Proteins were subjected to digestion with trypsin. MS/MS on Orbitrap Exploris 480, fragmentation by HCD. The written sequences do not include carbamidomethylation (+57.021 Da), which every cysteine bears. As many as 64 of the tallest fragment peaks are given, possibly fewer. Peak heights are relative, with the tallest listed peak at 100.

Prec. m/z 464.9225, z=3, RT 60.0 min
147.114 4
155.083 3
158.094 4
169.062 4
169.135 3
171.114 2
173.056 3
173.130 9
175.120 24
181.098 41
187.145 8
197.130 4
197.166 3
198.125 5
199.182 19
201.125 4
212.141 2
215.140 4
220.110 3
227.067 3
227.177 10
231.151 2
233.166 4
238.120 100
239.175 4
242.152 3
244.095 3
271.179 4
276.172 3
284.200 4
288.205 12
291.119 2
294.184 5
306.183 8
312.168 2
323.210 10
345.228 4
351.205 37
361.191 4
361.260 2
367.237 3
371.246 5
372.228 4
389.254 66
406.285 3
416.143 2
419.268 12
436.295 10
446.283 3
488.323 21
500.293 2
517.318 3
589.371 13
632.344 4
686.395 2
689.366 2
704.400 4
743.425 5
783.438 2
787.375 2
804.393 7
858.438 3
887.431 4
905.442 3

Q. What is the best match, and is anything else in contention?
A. KFIQDGDTVTLR (0.99)

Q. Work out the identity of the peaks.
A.
- y1-NH3, 158.09
- y1, 175.12
- y2-NH3, 271.18
- b2, 276.17
- y2, 288.21
- a3, 361.26
- b3-H2O, 371.25
- b3-NH3, 372.23
- b3, 389.25
- QDGD internal, 416.14
- y4, 488.32
- b4-NH3, 500.29
- b4, 517.32
- y5, 589.37
- b5, 632.34
- y6-H2O, 686.40
- b6, 689.37
- y6, 704.40
- b7-NH3, 787.38
- b7, 804.39
- y8-H2O, 858.44
- b8-H2O, 887.43
- b8, 905.44

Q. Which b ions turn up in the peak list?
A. b2, b3, b4, b5, b6, b7 and b8.

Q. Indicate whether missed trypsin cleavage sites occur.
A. The sequence shows 1: after K1.